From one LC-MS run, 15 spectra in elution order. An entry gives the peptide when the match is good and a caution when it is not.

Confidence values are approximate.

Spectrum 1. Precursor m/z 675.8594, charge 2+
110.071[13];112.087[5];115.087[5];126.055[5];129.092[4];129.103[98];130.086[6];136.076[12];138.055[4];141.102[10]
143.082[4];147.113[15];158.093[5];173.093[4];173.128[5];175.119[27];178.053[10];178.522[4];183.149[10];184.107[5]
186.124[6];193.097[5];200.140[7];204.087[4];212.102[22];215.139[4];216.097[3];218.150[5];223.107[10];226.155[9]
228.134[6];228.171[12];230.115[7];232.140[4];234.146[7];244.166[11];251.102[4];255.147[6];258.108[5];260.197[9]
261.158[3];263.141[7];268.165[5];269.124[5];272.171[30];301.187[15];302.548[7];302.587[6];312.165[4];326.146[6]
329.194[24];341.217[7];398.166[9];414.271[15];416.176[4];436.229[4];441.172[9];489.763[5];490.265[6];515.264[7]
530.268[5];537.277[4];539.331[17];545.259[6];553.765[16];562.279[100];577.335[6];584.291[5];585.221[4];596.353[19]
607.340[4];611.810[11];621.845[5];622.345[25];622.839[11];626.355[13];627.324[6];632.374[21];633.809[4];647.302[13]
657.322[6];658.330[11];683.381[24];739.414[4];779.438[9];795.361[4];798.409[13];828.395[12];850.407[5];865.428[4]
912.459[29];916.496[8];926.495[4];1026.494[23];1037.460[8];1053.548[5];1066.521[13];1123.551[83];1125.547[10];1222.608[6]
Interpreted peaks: 112.087 is immonium R-NH3 | 158.093 is y1-NH3 | 175.119 is y1 | 228.171 is b2 | 255.147 is y2-NH3 | 268.165 is internal PAV | 272.171 is y2 | 326.146 is internal PNN | 539.331 is y5 | 553.765 is y10-NH3++ | 562.279 is y10++ | 585.221 is internal PNND(+57.02)S | 611.810 is y11++ | 626.355 is y6 | 795.361 is b7-NH3 | 798.409 is y7 | 912.459 is y8 | 1026.494 is y9 | 1123.551 is y10 | 1222.608 is y11
Top candidate: KVPNND(+57.02)SPAVPR, 65%; alternatively none of these, 35%

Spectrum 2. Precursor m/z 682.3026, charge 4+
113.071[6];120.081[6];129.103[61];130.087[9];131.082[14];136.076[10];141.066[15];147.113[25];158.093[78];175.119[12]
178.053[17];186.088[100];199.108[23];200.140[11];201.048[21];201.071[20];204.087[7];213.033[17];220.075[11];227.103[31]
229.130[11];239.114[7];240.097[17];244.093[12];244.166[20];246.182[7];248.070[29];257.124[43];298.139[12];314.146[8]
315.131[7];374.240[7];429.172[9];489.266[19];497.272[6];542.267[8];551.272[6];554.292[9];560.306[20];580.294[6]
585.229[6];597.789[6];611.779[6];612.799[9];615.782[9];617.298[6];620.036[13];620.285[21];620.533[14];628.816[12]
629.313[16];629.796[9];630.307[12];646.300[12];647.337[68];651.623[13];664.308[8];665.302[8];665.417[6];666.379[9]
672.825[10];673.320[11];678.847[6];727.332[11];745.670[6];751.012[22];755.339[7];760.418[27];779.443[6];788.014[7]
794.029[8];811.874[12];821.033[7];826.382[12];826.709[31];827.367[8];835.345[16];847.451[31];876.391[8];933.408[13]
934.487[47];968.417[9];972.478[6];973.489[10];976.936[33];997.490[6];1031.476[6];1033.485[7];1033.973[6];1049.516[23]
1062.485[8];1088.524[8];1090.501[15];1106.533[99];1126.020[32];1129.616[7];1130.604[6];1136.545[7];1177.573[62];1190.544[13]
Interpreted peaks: 158.093 is y1-NH3 | 175.119 is y1 | 186.088 is internal AGG | 220.075 is a2 | 248.070 is b2 | 298.139 is internal PEA | 315.131 is internal EAGG | 612.799 is y10++ | 620.036 is y22++++ | 620.285 is y22++++ 13C | 620.533 is y22++++ 13C2 | 651.623 is y16+++ | 666.379 is y6 | 672.825 is y11-NH3++ | 673.320 is y11-NH3++ 13C | 727.332 is y19+++ | 751.012 is y20+++ | 794.029 is y21+++ | 811.874 is y13++ | 826.382 is y22+++ | 826.709 is y22+++ 13C | 876.391 is y14++ | 933.408 is y15++ | 968.417 is y16-NH3++ | 976.936 is y16++ | 1033.485 is y17++ | 1090.501 is y19++ | 1126.020 is y20++ | 1190.544 is y21++
Top candidate: SC(+57.02)PEAGGISNETC(+57.02)HNC(+57.02)QRPGHISR via the M+2 peak, 99%
Matched intensity: 34%
Backbone bonds with an ion: 12 of 23
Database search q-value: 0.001

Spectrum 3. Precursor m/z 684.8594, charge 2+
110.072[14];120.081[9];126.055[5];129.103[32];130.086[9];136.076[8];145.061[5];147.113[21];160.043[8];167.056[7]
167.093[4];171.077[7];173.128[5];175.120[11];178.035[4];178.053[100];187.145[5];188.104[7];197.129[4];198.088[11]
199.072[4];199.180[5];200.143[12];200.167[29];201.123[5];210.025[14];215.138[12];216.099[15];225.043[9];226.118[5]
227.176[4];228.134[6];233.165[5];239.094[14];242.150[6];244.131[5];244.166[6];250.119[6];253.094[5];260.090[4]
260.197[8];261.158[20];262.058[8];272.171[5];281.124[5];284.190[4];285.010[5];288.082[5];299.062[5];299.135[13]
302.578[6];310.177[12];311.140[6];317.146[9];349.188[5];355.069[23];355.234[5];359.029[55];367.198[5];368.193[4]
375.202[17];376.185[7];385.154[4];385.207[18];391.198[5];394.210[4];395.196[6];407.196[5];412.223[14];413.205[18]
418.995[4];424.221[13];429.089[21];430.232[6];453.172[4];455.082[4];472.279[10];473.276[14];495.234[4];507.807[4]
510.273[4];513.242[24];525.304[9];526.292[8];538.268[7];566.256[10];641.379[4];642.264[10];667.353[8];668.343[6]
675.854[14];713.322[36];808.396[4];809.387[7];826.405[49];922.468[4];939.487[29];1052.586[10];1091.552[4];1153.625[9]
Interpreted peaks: 110.072 is immonium H | 129.103 is y1-H2O | 130.086 is y1-NH3 | 147.113 is y1 | 188.104 is a2 | 198.088 is b2-H2O | 199.072 is b2-NH3 | 216.099 is b2 | 244.131 is y2-NH3 | 261.158 is y2 | 299.135 is b3-H2O | 317.146 is b3 | 376.185 is y3 | 412.223 is b4-H2O | 413.205 is b4-NH3 | 430.232 is b4 | 453.172 is internal AEHD | 495.234 is y4-H2O | 513.242 is y4 | 525.304 is b5-H2O | 526.292 is b5-NH3 | 675.854 is precursor-H2O++ | 713.322 is y6 | 808.396 is y7-H2O | 809.387 is y7-NH3 | 826.405 is y7 | 922.468 is y8-NH3 | 939.487 is y8 | 1052.586 is y9 | 1091.552 is b10-NH3 | 1153.625 is y10
Top candidate: QSTLIIAEHDNK, 99%
Matched intensity: 38%
Backbone bonds with an ion: 9 of 11
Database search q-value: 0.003

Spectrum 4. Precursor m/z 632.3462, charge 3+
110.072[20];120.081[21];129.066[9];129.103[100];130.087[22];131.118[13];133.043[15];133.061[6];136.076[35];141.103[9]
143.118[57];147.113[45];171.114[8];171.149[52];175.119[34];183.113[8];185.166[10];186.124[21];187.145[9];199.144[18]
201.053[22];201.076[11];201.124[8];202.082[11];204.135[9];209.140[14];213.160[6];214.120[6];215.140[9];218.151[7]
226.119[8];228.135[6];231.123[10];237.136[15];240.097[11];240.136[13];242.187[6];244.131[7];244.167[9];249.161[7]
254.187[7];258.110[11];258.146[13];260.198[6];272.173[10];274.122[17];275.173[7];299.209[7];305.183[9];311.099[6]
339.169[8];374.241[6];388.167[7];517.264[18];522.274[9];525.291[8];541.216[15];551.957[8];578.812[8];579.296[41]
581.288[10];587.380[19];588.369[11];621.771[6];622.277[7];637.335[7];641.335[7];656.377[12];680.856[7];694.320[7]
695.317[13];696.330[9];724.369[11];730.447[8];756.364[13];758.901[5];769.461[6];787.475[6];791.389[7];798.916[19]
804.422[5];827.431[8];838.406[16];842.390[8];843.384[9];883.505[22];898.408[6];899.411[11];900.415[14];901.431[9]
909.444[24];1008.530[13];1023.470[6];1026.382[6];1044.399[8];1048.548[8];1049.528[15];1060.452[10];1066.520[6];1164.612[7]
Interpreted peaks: 110.072 is immonium H | 129.103 is y1-H2O | 130.087 is y1-NH3 | 141.103 is b2-H2O++ | 143.118 is a1 | 147.113 is y1 | 171.114 is b1 | 244.167 is y4++ | 258.146 is y2-NH3 | 275.173 is y2 | 299.209 is b2 | 374.241 is y3 | 588.369 is b5-H2O | 680.856 is y12++ | 730.447 is y6 | 798.916 is y14++ | 1066.520 is b9
Top candidate: (+57.02)-LKHVASDEEVDKIVQK, 35%; alternatively LKH(+57.02)VASDEEVDKIVQK, 10%; alternatively LKHVASDE(+57.02)EVDKIVQK, 5%; alternatively LKHVASDEE(+57.02)VDKIVQK, 5%; alternatively none of these, 45%
The doubt is over which residue is modified.

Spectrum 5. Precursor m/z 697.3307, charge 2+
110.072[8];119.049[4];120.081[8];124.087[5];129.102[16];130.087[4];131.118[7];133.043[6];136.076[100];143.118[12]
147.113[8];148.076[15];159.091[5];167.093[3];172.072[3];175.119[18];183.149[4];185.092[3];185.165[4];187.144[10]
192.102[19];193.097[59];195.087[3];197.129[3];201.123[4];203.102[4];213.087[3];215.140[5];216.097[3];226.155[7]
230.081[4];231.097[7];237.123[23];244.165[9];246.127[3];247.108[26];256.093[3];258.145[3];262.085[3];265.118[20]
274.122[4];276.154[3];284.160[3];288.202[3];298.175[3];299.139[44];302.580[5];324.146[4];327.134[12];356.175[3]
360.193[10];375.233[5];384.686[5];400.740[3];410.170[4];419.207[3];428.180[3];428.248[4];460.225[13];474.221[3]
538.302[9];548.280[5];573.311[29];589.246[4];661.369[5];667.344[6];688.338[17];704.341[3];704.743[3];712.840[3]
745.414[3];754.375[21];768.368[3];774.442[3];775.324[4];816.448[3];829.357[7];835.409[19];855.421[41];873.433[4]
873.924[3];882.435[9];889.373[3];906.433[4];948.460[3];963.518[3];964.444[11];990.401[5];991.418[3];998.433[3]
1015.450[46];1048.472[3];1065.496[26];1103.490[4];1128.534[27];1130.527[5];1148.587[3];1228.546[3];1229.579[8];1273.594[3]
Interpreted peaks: 133.043 is immonium C(cam) | 136.076 is immonium Y | 175.119 is y1 | 237.123 is a2 | 247.108 is b2-H2O | 265.118 is b2 | 288.202 is y2 | 360.193 is b3-H2O | 375.233 is y3 | 419.207 is y7-H2O++ | 538.302 is y4 | 667.344 is y5 | 754.375 is y6 | 855.421 is y7 | 998.433 is y8-NH3 | 1015.450 is y8 | 1128.534 is y9 | 1229.579 is y10
Top candidate: YTLC(+57.02)TSEYSLR via the M+1 peak, 99%
Matched intensity: 39%
Backbone bonds with an ion: 10 of 10
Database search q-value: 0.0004

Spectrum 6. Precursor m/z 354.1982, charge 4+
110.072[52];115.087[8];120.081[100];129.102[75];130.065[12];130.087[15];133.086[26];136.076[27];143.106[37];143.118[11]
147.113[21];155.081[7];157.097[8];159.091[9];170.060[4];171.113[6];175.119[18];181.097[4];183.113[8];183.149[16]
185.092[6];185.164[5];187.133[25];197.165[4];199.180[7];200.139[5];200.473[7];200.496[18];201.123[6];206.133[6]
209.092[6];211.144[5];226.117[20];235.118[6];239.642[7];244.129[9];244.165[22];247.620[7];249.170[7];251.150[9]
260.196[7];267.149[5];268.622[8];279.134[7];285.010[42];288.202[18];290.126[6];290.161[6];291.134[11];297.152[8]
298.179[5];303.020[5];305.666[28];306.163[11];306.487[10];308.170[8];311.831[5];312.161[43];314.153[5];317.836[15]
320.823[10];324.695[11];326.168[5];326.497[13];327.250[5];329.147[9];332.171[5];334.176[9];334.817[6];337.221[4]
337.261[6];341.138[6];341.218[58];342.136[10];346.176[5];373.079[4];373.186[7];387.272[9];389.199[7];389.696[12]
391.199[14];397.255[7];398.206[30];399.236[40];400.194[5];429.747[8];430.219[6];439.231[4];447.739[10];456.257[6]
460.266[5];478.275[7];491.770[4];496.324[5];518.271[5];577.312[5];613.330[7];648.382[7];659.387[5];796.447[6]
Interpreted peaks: 110.072 is immonium H | 120.081 is immonium F | 129.102 is y1-H2O | 130.087 is y1-NH3 | 147.113 is y1 | 171.113 is y3++ | 226.117 is b2-H2O | 239.642 is y4++ | 244.129 is b2 | 244.165 is y2 | 308.170 is internal GIH | 324.695 is y6++ | 332.171 is internal HPP | 341.218 is y3 | 373.186 is b3-H2O | 391.199 is b3 | 429.747 is y8-NH3++ | 460.266 is y4-H2O | 478.275 is y4 | 648.382 is y6
Top candidate: DKFFNLGIHPPK via the M+1 peak, 99%
Matched intensity: 35%
Backbone bonds with an ion: 7 of 11
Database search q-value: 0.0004

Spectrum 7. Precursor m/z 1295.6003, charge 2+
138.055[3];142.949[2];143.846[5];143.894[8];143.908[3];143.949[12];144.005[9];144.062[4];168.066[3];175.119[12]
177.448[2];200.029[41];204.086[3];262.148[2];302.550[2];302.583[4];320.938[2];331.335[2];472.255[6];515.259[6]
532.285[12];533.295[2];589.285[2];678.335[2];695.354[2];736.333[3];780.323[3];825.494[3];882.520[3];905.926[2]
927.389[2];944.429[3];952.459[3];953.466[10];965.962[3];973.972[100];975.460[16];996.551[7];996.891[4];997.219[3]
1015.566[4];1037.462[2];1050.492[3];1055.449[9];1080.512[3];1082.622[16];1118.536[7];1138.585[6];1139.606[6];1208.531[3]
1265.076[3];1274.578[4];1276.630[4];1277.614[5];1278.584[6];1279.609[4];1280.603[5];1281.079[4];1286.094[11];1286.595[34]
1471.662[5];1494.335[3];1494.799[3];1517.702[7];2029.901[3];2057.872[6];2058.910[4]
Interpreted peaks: 175.119 is y1 | 515.259 is y4-NH3 | 532.285 is y4 | 695.354 is y5 | 736.333 is b12++ | 780.323 is b7 | 927.389 is b8 | 973.972 is y14++ | 1055.449 is b9 | 1118.536 is y8 | 1286.094 is precursor-H2O++ | 1286.595 is precursor-NH3++ | 1471.662 is b12 | 1517.702 is y11-NH3
Top candidate: SQQSPDHFQPYRPYYYPPYR via the M+1 peak, 90%
Matched intensity: 44%
Backbone bonds with an ion: 8 of 19
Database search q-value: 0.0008

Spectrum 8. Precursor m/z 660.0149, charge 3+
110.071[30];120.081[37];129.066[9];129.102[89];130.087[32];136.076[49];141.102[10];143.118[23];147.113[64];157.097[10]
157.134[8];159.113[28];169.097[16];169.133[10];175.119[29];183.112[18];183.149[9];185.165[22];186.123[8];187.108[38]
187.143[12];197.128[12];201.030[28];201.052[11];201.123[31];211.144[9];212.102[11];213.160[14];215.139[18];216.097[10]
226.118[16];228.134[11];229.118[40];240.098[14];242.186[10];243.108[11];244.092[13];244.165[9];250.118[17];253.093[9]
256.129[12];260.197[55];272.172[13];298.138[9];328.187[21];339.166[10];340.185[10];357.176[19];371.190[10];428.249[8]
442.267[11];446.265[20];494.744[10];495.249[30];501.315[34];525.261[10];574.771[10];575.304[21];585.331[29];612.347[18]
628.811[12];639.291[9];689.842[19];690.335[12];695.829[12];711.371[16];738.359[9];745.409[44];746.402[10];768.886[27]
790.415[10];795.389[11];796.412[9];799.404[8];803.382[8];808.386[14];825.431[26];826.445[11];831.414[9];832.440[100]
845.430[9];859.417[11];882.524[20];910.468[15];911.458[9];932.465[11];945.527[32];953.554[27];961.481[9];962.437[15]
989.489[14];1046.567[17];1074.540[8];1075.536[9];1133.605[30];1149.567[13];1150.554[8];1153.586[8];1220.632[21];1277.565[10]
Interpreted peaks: 110.071 is immonium H | 129.102 is y1-H2O | 130.087 is y1-NH3 | 147.113 is y1 | 201.123 is a2 | 229.118 is b2 | 242.186 is y2-H2O | 260.197 is y2 | 298.138 is internal EAP | 328.187 is b3 | 340.185 is internal PLE | 585.331 is y10++ | 689.842 is b12++ | 711.371 is y12++ | 738.359 is b13++ | 768.886 is y13++ | 808.386 is b7 | 825.431 is y14++ | 859.417 is b15++ | 932.465 is y16++
Top candidate: LDVIDHDVRDEAPLEIK via the M+1 peak, 99%
Matched intensity: 29%
Backbone bonds with an ion: 10 of 16
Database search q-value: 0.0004

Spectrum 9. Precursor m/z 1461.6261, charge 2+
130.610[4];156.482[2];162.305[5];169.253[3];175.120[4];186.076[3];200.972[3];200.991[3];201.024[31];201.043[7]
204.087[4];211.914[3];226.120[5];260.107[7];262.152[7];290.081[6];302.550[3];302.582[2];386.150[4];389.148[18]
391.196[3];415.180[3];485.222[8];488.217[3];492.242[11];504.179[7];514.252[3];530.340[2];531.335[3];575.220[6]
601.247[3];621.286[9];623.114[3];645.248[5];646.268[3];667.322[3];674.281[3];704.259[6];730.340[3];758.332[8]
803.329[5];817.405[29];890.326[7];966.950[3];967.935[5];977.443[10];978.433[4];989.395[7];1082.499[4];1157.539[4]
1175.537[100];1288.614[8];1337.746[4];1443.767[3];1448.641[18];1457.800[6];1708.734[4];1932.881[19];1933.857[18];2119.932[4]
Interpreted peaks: 175.120 is y1 | 226.120 is internal PQ | 260.107 is b2 | 262.152 is y2 | 290.081 is internal C(+57.02)E | 386.150 is internal PQC(+57.02) | 389.148 is b3 | 391.196 is y3 | 415.180 is internal EVDA | 485.222 is internal PQC(+57.02)V | 488.217 is b4 | 492.242 is y4 | 504.179 is internal C(+57.02)EVD | 621.286 is y5 | 645.248 is internal PQC(+57.02)VC(+57.02) | 674.281 is b6 | 758.332 is internal PQC(+57.02)VC(+57.02)I | 803.329 is b7 | 817.405 is y7 | 966.950 is y16++ | 977.443 is y8 | 989.395 is b9 | 1157.539 is y10-H2O | 1175.537 is y10 | 1288.614 is y11 | 1448.641 is y12 | 1932.881 is y16
Top candidate: VC(+57.02)EVDAEGEPQC(+57.02)VC(+57.02)IPTC(+57.02)PVETESR via the M+1 peak, 99%
Matched intensity: 65%
Backbone bonds with an ion: 16 of 24
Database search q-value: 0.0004

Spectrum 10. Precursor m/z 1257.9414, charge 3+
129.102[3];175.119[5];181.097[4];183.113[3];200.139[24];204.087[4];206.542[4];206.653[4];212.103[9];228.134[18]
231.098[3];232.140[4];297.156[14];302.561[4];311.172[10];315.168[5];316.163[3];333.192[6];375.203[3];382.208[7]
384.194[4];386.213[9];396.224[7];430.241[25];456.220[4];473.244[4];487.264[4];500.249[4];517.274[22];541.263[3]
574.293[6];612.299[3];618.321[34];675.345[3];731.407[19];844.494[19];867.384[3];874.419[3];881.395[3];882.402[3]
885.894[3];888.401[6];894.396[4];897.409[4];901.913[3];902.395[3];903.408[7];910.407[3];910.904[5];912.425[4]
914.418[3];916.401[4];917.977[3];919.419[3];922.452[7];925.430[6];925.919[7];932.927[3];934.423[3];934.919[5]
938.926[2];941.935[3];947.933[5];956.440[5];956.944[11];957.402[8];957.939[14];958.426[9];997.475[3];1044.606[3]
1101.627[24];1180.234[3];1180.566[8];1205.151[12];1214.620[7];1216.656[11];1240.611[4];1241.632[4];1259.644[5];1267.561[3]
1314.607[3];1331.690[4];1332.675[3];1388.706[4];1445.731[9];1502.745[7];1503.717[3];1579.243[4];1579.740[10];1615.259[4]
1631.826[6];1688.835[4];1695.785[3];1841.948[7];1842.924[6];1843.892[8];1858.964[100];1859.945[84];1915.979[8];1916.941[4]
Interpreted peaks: 129.102 is y1-H2O | 231.098 is b2 | 316.163 is y2-NH3 | 333.192 is y2 | 541.263 is b5 | 612.299 is b6 | 922.452 is y15++ | 1180.234 is y31+++ | 1180.566 is y31+++ 13C | 1241.632 is y10-NH3 | 1579.243 is y27++ | 1579.740 is y27++ 13C | 1843.892 is y15
Top candidate: TEPNVAPETKEEAEIEGTPTEEEPKELTLDEWK via the M+3 peak, 60%; alternatively none of these, 40%

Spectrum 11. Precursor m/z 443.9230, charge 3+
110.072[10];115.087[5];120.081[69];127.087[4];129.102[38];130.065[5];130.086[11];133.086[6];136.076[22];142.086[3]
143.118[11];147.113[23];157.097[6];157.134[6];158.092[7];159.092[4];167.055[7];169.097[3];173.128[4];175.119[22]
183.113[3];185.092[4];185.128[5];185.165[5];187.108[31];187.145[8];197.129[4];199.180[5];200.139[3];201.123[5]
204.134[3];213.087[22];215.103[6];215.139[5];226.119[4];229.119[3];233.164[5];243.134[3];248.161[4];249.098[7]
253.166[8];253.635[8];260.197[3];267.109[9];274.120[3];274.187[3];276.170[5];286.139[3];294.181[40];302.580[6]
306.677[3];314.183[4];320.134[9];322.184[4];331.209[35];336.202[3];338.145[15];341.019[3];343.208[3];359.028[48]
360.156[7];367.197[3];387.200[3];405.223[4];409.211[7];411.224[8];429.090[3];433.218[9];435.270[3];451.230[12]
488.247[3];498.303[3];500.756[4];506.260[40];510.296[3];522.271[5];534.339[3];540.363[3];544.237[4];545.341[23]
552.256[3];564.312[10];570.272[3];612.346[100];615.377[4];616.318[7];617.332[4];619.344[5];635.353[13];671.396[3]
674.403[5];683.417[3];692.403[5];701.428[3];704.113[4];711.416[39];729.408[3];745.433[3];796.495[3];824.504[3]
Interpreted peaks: 120.081 is immonium F | 127.087 is b2-NH3++ | 129.102 is y1-H2O | 130.086 is y1-NH3 | 147.113 is y1 | 253.166 is b2-NH3 | 253.635 is y4++ | 276.170 is y2-H2O | 294.181 is y2 | 306.677 is b5++ | 360.156 is internal PDF | 409.211 is y3 | 488.247 is y4-H2O | 506.260 is y4 | 522.271 is y9-NH3++ | 612.346 is b5 | 619.344 is y5 | 683.417 is a6 | 711.416 is b6 | 824.504 is b7
Top candidate: LRLGD(+57.02)VIPDFK, 50%; alternatively (+57.02)-LRLGDVIPDFK, 10%; alternatively none of these, 40%
The doubt is over which residue is modified.

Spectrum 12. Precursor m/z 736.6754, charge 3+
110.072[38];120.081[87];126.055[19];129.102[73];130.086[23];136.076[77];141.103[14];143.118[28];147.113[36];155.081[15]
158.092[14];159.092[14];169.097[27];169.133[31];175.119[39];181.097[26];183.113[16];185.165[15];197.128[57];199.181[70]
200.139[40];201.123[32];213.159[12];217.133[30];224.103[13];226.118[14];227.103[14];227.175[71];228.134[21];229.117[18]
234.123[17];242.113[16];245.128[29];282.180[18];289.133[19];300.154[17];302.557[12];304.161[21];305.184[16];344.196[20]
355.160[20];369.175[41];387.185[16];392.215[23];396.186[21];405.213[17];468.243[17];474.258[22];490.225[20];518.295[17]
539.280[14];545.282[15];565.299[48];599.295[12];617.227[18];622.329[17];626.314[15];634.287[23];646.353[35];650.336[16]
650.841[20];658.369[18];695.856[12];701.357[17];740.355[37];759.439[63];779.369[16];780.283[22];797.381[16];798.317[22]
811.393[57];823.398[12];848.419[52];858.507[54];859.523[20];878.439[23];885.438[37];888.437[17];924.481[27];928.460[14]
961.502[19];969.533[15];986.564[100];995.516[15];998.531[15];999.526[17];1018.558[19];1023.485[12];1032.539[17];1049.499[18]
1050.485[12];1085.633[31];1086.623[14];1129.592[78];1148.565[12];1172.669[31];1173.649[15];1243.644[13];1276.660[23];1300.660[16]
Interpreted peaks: 120.081 is immonium F | 129.102 is y1-H2O | 130.086 is y1-NH3 | 136.076 is immonium Y | 147.113 is y1 | 305.184 is y3 | 392.215 is y4 | 539.280 is y5 | 617.227 is b8-H2O | 626.314 is y6 | 695.856 is y15-H2O++ | 740.355 is y7 | 780.283 is b9-H2O | 798.317 is b9 | 811.393 is y8 | 888.437 is y18++ | 924.481 is y9 | 995.516 is y10
Top candidate: SGGGGDGFYPGSATAIANSFSTGK via the M+2 peak, 90%
Matched intensity: 22%
Backbone bonds with an ion: 11 of 23
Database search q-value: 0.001

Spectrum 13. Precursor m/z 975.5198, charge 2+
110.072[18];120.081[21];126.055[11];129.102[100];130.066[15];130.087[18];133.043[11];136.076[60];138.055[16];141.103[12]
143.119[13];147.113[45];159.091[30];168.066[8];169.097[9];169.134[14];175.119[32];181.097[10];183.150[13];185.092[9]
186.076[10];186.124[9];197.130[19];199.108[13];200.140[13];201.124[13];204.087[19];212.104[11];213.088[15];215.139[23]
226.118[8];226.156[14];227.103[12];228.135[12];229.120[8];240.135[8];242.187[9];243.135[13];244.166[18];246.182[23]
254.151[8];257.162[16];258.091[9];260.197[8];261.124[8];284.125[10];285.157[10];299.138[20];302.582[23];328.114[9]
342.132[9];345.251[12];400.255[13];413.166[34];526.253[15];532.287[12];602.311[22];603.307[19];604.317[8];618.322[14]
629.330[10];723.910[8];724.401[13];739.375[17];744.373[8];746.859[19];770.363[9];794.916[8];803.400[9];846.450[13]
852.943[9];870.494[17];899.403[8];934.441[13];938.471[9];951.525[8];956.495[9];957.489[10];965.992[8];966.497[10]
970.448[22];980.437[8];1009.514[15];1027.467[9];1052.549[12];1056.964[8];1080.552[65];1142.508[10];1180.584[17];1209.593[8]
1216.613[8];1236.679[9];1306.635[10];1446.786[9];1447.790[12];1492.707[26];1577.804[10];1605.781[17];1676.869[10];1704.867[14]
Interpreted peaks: 120.081 is immonium F | 129.102 is y1-H2O | 130.087 is y1-NH3 | 136.076 is immonium Y | 147.113 is y1 | 246.182 is y2 | 345.251 is y3 | 413.166 is internal PEE(+57.02) | 526.253 is internal PEE(+57.02)I | 532.287 is b4 | 746.859 is b12++ | 803.400 is b13++ | 846.450 is b7 | 852.943 is b14++ | 870.494 is y7 | 1009.514 is b8 | 1052.549 is a9 | 1080.552 is b9 | 1306.635 is b11 | 1492.707 is b12 | 1577.804 is a13 | 1605.781 is b13 | 1676.869 is a14 | 1704.867 is b14
Top candidate: LRFDVSQYAPEE(+57.02)IVVK, 65%; alternatively LRFDVSQYAPE(+57.02)EIVVK, 10%; alternatively none of these, 25%
The doubt is over which residue is modified.

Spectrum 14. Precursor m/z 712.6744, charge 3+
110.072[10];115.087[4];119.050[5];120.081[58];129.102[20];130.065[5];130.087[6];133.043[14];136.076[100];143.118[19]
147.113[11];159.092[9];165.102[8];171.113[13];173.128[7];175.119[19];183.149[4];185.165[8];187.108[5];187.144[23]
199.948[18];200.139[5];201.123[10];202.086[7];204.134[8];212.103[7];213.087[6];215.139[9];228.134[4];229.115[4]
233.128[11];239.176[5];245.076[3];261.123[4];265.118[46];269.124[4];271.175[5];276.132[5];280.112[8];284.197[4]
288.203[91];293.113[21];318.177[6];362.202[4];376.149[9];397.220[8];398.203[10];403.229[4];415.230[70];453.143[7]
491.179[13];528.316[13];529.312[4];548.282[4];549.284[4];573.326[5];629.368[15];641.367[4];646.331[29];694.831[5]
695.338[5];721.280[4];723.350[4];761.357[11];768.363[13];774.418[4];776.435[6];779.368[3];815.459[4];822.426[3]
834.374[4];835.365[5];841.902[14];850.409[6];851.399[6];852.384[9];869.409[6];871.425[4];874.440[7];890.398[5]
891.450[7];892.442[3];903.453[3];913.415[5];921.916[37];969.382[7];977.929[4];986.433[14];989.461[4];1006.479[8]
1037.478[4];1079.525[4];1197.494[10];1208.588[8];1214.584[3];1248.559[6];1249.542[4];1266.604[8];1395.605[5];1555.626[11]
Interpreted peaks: 120.081 is immonium F | 129.102 is y1-H2O | 130.087 is y1-NH3 | 136.076 is immonium Y | 143.118 is a2 | 147.113 is y1 | 171.113 is b2 | 187.108 is y2-NH3 | 204.134 is y2 | 269.124 is internal PNG | 284.197 is b3 | 318.177 is y3 | 376.149 is internal PYD | 397.220 is y4-H2O | 398.203 is y4-NH3 | 415.230 is y4 | 491.179 is internal PYDD | 528.316 is y5 | 629.368 is y6 | 723.350 is b8-NH3 | 776.435 is y7 | 851.399 is b9-H2O | 852.384 is b9-NH3 | 869.409 is b9 | 874.440 is y8-NH3 | 891.450 is y8 | 989.461 is y9-NH3 | 1006.479 is y9 | 1266.604 is y11
Top candidate: GLLGNGNNEPYDDFTLPNGK via the M+1 peak, 99%
Matched intensity: 40%
Backbone bonds with an ion: 12 of 19
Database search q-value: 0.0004

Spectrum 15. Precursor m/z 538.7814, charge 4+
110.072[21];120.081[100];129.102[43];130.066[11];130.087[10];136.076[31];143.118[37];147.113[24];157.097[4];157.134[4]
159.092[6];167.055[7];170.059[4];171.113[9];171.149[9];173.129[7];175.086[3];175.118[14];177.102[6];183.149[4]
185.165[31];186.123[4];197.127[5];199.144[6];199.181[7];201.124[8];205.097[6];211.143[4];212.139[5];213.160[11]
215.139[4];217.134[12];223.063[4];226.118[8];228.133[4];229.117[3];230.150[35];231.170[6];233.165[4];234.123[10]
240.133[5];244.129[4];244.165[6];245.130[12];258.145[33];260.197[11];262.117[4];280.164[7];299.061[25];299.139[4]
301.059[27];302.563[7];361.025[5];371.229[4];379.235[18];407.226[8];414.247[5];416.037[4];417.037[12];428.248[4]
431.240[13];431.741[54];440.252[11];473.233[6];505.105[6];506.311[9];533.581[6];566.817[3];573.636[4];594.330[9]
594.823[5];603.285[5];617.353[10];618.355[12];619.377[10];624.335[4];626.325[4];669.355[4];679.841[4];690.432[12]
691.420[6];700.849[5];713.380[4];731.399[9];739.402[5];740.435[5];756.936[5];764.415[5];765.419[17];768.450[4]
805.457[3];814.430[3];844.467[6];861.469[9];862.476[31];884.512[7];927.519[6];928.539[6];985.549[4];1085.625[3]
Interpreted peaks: 110.072 is immonium H | 120.081 is immonium F | 175.118 is y1 | 177.102 is a2 | 205.097 is b2 | 414.247 is y7++ | 506.311 is y4 | 566.817 is y10++ | 573.636 is y15+++ | 624.335 is y11++ | 679.841 is y12-NH3++ | 690.432 is y6 | 884.512 is y8 | 985.549 is y9
Top candidate: FGLDKNTQDFTGHALALFR via the M+1 peak, 95%
Matched intensity: 19%
Backbone bonds with an ion: 10 of 18
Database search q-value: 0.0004

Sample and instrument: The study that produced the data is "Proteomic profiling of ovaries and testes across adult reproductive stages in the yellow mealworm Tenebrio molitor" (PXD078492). The sample was sourced from Tenebrio molitor. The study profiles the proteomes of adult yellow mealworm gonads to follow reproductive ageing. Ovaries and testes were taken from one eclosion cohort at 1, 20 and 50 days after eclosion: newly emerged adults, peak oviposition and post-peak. Sample conditions: material: ovary; time: 1 days post-eclosion. enzyme=trypsin. Acquisition: HCD on Q Exactive HF.